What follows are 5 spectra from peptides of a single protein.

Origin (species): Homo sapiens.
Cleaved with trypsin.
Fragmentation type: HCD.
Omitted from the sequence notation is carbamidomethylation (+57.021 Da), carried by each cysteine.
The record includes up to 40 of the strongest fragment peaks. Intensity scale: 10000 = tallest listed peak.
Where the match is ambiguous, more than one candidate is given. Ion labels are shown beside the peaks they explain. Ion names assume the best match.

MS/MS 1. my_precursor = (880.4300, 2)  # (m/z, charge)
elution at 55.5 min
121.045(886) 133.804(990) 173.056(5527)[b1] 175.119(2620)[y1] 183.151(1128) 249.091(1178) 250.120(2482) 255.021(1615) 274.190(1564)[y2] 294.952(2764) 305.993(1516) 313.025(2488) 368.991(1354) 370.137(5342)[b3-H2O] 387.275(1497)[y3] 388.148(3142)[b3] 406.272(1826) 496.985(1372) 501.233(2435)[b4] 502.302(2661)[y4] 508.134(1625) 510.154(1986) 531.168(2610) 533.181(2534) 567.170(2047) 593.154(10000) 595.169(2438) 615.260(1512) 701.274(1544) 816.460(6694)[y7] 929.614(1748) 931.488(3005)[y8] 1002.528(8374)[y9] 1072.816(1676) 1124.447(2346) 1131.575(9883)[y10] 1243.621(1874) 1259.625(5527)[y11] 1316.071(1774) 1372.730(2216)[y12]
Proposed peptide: [Carbamyl]-ESQLQEADSQVDLVR
Probability correct: 99%

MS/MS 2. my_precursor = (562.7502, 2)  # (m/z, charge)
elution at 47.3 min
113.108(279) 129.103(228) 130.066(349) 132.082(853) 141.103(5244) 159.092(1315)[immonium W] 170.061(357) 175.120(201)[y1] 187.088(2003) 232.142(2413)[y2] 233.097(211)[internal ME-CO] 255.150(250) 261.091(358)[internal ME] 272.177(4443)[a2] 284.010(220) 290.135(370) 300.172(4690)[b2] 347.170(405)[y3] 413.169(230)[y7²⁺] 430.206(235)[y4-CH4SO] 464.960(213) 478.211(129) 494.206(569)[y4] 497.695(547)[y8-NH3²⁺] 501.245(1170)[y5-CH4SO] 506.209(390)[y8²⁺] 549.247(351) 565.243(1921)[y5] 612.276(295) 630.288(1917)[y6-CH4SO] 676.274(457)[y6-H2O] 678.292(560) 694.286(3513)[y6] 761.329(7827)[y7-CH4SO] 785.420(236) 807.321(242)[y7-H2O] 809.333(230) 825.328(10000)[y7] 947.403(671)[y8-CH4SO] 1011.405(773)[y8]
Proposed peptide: LWMEAM[Oxidation]DGR
Probability correct: 99%

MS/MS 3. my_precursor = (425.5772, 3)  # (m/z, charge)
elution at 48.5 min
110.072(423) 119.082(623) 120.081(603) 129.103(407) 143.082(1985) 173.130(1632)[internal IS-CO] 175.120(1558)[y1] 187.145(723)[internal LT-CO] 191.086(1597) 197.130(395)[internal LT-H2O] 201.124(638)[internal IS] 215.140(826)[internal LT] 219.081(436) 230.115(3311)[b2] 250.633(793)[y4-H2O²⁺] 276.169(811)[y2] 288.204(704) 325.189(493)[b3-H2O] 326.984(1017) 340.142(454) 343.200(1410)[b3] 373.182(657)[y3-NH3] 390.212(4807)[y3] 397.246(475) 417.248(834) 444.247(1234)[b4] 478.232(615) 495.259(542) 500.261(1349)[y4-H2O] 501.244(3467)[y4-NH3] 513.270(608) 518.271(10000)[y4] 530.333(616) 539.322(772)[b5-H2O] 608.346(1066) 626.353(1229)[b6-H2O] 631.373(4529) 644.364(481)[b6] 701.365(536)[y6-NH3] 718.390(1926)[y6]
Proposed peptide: TQLTISIQNTR
Probability correct: 99%

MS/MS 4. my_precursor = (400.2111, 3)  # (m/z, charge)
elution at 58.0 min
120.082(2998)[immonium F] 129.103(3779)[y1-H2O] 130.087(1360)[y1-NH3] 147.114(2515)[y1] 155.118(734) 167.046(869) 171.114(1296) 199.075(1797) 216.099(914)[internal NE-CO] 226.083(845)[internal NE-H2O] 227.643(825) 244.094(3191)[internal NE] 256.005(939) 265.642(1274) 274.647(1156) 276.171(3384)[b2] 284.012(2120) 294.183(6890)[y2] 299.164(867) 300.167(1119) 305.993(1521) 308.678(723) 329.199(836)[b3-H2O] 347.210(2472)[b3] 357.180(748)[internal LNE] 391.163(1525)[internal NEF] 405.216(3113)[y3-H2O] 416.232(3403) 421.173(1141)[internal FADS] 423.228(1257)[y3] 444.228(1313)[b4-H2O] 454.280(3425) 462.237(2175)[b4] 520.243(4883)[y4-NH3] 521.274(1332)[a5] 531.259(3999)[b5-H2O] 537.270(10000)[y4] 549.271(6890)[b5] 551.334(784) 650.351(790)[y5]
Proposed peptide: KFADSLNEFK
Probability correct: 99%

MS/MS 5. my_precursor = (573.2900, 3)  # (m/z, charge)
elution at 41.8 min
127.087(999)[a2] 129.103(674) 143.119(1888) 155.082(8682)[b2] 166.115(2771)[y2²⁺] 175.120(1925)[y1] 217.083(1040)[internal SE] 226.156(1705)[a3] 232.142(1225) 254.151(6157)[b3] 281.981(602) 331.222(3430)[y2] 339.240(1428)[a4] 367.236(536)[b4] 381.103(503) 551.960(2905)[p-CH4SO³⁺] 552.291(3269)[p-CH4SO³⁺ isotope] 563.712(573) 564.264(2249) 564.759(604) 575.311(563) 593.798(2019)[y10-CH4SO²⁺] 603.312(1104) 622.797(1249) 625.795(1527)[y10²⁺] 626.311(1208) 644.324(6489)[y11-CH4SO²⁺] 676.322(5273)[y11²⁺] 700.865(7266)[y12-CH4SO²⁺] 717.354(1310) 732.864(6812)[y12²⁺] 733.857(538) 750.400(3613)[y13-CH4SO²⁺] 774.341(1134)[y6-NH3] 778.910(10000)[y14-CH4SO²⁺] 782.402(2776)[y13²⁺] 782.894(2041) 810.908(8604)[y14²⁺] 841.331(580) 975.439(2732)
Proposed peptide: PGVITM[Oxidation]QALSEEDRR
Probability correct: 90%

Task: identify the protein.
Rho GTPase-activating protein 26 (ARHGAP26, Q9UNA1).

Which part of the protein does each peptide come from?
KFADSLNEFK (59-68), ESQLQEADSQVDLVR (157-171), TQLTISIQNTR (226-236), PGVITMQALSEEDRR (344-358), LWMEAMDGR (359-367).

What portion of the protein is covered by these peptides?
That is 60 of 814 residues, so 7%.